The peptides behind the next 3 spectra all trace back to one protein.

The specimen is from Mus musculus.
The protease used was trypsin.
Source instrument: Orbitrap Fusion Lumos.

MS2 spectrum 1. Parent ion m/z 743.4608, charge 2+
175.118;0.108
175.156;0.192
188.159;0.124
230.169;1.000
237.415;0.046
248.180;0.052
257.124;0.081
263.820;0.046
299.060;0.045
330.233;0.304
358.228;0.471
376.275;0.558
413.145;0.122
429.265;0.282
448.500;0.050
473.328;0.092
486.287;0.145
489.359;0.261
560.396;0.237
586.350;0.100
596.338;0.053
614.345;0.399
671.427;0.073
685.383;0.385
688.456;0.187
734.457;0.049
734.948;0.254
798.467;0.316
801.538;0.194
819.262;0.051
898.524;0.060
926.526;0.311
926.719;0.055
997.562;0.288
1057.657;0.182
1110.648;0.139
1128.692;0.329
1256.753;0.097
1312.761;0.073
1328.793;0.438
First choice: [TMT6plex]-QAGQALQALK[TMT6plex]
Match confidence: confident
Peaks accounted for: 376.28: y1, 489.36: y2, 560.40: y3, 688.46: y4, 801.54: y5, 1057.66: y8, 1128.69: y9, 358.23: b1, 429.27: b2, 486.29: b3, 614.35: b4, 685.38: b5, 798.47: b6, 926.53: b7, 997.56: b8, 1110.65: b9, 671.43: y4-NH3, 596.34: b4-H2O, 330.23: a1, 586.35: a4, 734.46: precursor-H2O++, 734.95: precursor-NH3++, 257.12: int(AGQ), 230.17: intact tag

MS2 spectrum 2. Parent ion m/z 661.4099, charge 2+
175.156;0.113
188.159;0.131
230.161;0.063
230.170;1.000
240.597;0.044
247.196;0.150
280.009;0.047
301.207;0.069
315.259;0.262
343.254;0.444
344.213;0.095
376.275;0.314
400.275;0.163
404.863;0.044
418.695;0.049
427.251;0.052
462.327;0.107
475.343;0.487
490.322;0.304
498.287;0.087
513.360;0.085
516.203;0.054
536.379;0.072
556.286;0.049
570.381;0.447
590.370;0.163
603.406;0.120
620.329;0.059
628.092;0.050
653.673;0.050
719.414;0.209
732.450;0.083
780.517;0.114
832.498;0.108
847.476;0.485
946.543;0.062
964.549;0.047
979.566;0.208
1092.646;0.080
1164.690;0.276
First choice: [TMT6plex]-LFIEDVK[TMT6plex]
Match confidence: confident
Peaks accounted for: 376.28: y1, 475.34: y2, 590.37: y3, 719.41: y4, 832.50: y5, 979.57: y6, 343.25: b1, 490.32: b2, 603.41: b3, 732.45: b4, 847.48: b5, 946.54: b6, 315.26: a1, 462.33: a2, 230.17: intact tag

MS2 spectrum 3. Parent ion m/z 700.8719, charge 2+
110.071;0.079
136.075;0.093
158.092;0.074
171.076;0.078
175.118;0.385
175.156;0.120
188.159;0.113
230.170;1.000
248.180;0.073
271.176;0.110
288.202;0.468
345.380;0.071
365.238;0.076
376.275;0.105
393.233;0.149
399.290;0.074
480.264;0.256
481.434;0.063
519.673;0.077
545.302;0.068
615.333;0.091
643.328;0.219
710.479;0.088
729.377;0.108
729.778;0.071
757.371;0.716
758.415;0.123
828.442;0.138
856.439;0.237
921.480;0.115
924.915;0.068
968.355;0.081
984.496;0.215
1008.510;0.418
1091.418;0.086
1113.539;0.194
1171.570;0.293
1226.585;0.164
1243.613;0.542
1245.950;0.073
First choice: [TMT6plex]-YSYNVQELR
Match confidence: confident
Peaks accounted for: 175.12: y1, 288.20: y2, 545.30: y4, 758.42: y6, 921.48: y7, 1008.51: y8, 393.23: b1, 480.26: b2, 643.33: b3, 757.37: b4, 856.44: b5, 984.50: b6, 1113.54: b7, 158.09: y1-NH3, 271.18: y2-NH3, 365.24: a1, 615.33: a3, 729.38: a4, 828.44: a5, 136.08: imm Y, 230.17: intact tag

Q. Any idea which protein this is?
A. Interferon-induced very large GTPase 1 (Gvin1, Q80SU7).